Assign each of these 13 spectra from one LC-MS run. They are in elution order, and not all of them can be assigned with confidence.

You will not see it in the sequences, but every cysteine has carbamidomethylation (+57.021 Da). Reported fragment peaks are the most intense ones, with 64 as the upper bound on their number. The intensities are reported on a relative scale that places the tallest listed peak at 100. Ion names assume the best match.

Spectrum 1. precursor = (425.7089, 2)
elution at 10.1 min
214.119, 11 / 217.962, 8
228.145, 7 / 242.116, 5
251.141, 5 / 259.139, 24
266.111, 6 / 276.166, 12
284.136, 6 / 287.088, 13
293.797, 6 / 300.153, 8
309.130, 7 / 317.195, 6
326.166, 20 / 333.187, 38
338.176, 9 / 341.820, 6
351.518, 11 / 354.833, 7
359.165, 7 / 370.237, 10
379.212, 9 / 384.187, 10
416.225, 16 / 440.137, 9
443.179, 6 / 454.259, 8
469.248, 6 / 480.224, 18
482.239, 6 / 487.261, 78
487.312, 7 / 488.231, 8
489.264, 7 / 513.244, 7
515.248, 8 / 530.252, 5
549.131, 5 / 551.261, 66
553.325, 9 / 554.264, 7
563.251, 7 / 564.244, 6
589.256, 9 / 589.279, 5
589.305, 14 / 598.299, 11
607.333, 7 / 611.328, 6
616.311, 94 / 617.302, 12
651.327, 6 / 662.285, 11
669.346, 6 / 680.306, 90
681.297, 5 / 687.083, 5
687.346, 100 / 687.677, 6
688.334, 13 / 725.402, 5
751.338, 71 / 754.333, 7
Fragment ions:
680.306  y6
487.261  y5-64
751.338  y7
551.261  y5
333.187  y3
259.139  y2-17
480.224  y4
416.225  y4-64
276.166  y2
662.285  y6-18
300.153  b3
Candidate: VAEAM(+15.99)GTR, probability 0.99
Bonds covered: 6 of 7

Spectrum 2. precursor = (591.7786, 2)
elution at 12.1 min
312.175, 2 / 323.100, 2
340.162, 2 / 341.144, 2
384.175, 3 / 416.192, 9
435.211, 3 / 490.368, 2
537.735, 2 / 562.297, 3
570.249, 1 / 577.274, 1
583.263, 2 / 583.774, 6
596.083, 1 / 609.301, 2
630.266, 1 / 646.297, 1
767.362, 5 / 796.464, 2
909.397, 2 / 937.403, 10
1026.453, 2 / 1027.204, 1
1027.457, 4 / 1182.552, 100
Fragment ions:
1182.552  precursor
937.403  b9
416.192  b4
583.263  precursor-17^2+
1026.453  y10
609.301  y5
Candidate: RGSDSAAYEAR, probability 0.90
Bonds covered: 4 of 10

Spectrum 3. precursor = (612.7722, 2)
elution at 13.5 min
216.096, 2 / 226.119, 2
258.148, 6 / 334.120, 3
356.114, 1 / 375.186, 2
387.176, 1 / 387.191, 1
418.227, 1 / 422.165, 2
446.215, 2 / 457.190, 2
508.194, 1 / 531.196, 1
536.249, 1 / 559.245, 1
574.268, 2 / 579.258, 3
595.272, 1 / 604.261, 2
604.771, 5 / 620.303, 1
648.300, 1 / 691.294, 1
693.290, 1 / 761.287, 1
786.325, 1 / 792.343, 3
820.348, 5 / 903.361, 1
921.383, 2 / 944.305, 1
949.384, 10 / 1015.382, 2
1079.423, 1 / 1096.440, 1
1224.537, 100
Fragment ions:
1224.537  precursor
949.384  b8
258.148  y2-18
820.348  b7
792.343  a7
604.261  precursor-17^2+
446.215  b4
921.383  a8
375.186  b3
531.196  b9-17^2+
691.294  b6
387.191  y3-18
559.245  b5-18
Candidate: RSMAMNEEEK, probability 0.99
Bonds covered: 5 of 9

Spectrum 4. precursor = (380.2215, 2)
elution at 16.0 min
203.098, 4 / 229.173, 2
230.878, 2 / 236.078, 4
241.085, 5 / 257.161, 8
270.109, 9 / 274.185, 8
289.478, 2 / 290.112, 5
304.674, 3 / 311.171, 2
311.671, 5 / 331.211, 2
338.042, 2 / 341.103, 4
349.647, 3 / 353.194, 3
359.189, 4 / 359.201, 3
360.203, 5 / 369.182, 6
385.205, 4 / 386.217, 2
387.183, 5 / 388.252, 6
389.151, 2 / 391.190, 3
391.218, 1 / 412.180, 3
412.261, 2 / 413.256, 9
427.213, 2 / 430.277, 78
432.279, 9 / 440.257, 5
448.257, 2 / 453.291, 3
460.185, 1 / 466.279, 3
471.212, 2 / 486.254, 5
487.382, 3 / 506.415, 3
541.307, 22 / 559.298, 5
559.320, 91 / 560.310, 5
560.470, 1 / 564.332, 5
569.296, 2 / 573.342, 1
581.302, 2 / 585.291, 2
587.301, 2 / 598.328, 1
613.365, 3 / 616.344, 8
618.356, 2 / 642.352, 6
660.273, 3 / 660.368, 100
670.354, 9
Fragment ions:
660.368  y6
559.320  y5
430.277  y4
541.307  y5-18
413.256  y4-17
257.161  y2-17
274.185  y2
642.352  y6-18
387.183  b4
486.254  b5
359.189  a4
385.205  internal EGVV
Candidate: VTEGVVR, probability 0.99
Bonds covered: 5 of 6

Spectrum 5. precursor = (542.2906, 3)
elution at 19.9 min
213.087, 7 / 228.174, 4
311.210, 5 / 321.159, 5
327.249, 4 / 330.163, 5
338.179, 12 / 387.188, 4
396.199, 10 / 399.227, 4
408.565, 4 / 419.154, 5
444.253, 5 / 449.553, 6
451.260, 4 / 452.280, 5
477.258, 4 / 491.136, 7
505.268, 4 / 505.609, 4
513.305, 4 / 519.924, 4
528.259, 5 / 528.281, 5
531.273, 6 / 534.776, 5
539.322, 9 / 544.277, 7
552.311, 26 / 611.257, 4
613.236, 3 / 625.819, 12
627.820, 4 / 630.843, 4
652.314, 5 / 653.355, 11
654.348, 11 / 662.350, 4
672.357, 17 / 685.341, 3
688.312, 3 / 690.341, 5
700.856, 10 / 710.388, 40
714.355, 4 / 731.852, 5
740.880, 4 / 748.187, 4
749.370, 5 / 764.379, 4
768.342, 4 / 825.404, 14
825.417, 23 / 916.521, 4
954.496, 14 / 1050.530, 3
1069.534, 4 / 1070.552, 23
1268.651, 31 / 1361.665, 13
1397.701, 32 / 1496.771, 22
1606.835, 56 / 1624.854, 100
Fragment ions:
1397.701  y14
1496.771  y15
672.357  b7
654.348  b7-18
690.341  y14-18^2+
311.210  b3-18
630.843  b13^2+
228.174  b2
505.268  y5-18
477.258  y9^2+
Candidate: KVTQGASLM(+15.99)AVSAFAK, probability 0.70

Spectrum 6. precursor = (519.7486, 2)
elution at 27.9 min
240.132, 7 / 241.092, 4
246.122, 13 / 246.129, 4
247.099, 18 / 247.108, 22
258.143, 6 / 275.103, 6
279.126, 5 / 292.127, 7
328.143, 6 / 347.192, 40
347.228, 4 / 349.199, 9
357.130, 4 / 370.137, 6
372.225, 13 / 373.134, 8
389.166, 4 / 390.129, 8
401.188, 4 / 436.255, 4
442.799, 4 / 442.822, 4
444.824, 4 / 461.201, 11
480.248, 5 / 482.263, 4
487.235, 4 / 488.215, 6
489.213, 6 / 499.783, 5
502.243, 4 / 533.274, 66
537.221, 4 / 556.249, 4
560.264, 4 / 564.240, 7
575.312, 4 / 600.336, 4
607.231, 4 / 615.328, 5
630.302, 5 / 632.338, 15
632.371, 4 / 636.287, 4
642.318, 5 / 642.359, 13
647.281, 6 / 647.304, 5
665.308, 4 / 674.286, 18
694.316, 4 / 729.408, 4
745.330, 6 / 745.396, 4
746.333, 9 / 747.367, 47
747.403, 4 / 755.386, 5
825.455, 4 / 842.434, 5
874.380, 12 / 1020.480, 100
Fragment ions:
533.274  y4
747.367  y6
347.192  y3
674.286  b5-18
632.338  y5
874.380  b7-18
390.129  b3-17
292.127  b2
745.330  b6-18
275.103  b2-17
258.143  y2-18
488.215  b4-18
Candidate: QYDVWAEK, probability 0.99
Bonds covered: 4 of 7

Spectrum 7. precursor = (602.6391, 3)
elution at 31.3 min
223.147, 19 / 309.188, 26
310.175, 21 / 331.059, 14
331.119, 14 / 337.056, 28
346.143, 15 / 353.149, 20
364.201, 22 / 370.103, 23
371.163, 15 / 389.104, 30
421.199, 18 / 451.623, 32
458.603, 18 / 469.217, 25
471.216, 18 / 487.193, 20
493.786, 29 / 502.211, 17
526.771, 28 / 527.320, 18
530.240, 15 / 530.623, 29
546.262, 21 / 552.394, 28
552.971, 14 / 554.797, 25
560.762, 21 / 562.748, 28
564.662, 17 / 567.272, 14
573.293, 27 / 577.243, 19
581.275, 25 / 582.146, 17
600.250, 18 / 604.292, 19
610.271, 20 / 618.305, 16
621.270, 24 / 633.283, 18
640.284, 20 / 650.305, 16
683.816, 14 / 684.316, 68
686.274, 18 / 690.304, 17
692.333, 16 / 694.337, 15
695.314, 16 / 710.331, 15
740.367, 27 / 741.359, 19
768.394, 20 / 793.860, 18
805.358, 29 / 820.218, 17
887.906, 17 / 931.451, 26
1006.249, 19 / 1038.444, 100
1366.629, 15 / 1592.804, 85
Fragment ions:
1592.804  y14
740.367  y13^2+
931.451  y8
309.188  b3-18
310.175  y2
527.320  b5
1366.629  y12
683.816  y12^2+
Candidate: NVLLSANYSYGKDAYK, probability 0.90
Bonds covered: 6 of 15

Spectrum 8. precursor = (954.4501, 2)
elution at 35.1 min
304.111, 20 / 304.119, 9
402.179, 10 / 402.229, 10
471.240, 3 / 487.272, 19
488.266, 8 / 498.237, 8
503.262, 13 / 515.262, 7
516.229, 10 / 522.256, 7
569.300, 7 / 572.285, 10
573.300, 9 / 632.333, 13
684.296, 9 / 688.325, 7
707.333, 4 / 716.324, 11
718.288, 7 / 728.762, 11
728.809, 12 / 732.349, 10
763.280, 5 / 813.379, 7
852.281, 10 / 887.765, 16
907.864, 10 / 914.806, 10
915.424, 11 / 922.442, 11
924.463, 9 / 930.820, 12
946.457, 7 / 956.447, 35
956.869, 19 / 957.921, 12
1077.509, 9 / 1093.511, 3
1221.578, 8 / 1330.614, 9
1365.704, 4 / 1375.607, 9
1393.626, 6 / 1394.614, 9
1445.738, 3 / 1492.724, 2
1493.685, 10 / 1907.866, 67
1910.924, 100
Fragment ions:
487.272  a5
632.333  y6
922.442  precursor-64^2+
915.424  b9
572.285  b6
1375.607  y13-18
1221.578  y11
515.262  b5
1393.626  y13
Candidate: CAALVGDEVVM(+15.99)DGEATVR, probability 0.90
Bonds covered: 5 of 17

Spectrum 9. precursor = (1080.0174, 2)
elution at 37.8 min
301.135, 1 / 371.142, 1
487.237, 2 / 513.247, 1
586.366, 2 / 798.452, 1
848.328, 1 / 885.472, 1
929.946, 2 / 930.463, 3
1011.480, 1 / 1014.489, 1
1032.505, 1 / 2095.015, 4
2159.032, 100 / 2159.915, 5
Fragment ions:
929.946  y18^2+
586.366  y6
798.452  y8
301.135  b2
885.472  y9
1011.480  y19^2+
Candidate: HYPMGDDLM(+15.99)VVSPDVGGVVR, probability 0.70; HYPM(+15.99)GDDLMVVSPDVGGVVR, probability 0.20
The doubt is over which residue is modified.

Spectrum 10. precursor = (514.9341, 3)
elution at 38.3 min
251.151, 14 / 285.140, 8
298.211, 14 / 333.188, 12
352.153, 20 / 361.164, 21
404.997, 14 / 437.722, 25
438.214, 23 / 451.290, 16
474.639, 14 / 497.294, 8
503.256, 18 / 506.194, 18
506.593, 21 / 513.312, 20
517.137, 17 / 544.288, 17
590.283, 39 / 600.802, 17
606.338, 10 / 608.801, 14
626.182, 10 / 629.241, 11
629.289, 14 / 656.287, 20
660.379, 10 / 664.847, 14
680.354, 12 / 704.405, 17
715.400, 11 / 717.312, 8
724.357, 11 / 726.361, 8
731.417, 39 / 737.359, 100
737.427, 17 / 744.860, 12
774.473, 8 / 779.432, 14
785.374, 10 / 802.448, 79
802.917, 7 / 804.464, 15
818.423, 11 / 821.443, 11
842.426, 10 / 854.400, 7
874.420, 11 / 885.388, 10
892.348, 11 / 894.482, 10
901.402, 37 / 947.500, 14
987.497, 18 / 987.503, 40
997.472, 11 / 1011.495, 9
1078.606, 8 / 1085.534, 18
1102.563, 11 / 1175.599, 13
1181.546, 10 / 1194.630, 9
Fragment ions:
737.359  y7
987.503  y9
590.283  y6
503.256  y5
664.847  y12^2+
874.420  y8
Candidate: DVIEVLHFSGAEAR, probability 0.90
Bonds covered: 6 of 13

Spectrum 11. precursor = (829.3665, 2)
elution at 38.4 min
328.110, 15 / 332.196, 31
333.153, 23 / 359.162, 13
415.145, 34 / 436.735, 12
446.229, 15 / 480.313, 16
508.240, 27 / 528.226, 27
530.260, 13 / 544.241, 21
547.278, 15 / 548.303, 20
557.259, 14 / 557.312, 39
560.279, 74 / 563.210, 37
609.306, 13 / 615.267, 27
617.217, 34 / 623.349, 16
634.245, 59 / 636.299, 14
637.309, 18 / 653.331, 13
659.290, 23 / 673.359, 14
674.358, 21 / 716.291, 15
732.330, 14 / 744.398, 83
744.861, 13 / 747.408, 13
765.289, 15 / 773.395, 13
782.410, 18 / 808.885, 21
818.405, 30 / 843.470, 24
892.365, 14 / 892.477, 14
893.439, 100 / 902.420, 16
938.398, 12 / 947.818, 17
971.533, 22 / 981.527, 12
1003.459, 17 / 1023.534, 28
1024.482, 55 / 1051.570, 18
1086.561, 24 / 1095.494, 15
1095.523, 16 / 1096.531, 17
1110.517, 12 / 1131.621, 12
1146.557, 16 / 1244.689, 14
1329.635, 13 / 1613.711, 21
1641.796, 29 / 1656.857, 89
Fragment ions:
893.439  y8
634.245  b6
1024.482  y9
563.210  b5
617.217  b6-17
818.405  y7-18
508.240  y4
333.153  internal FNA
1096.531  y10 iso1
1095.523  y10
765.289  b7
636.299  y5
Candidate: DDFNAAMGSLQETMK, probability 0.90
Bonds covered: 5 of 14

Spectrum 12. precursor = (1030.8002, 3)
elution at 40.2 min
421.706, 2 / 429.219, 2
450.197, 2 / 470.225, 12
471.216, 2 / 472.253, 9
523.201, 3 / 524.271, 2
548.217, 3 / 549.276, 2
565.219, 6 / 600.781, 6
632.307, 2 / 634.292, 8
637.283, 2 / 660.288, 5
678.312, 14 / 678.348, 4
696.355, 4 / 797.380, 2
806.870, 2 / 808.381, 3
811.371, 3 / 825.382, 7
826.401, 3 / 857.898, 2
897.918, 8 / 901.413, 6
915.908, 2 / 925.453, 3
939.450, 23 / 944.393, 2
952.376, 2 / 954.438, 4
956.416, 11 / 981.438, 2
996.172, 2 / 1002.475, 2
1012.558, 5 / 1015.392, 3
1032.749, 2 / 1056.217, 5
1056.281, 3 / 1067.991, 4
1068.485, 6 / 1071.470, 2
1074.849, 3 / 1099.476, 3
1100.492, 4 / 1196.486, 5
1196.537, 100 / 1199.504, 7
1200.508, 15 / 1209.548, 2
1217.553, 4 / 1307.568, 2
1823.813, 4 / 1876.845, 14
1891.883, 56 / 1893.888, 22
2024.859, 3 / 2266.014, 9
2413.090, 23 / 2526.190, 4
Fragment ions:
1196.537  y11
1891.883  y18
2413.090  y22
939.450  y9
678.312  b6
1876.845  b17-18
470.225  y9^2+
956.416  b8
2266.014  y21
472.253  y4
634.292  y12^2+
897.918  y17^2+
825.382  b7
1199.504  b10
1068.485  y20^2+ iso1
565.219  b5
660.288  b6-18
1823.813  b16
1067.991  y20^2+
2526.190  y23
1099.476  y10
524.271  internal PPSLE
797.380  y15-17^2+
421.706  y8^2+
Candidate: GEQSYIFMDQPPSLETAPCPPDASPAER, probability 0.90
Bonds covered: 12 of 27

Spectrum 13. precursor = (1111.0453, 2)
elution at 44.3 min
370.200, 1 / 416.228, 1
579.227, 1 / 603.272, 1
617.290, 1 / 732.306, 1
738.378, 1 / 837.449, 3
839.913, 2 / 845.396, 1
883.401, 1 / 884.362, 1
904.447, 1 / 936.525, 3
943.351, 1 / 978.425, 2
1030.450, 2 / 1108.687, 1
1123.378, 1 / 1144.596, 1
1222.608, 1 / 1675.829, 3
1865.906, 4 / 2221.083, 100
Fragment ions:
2221.083  precursor
936.525  y8
837.449  y7
1675.829  y15
845.396  b8
1144.596  y10
738.378  y6
Candidate: VLSDMPMAMTAHVVYTAIDR, probability 0.90
Bonds covered: 6 of 19

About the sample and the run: The material is from Caulobacter vibrioides NA1000. The sample: strain: NA1000; material: whole cells. The peptides result from digestion with trypsin. Instrument = timsTOF Pro.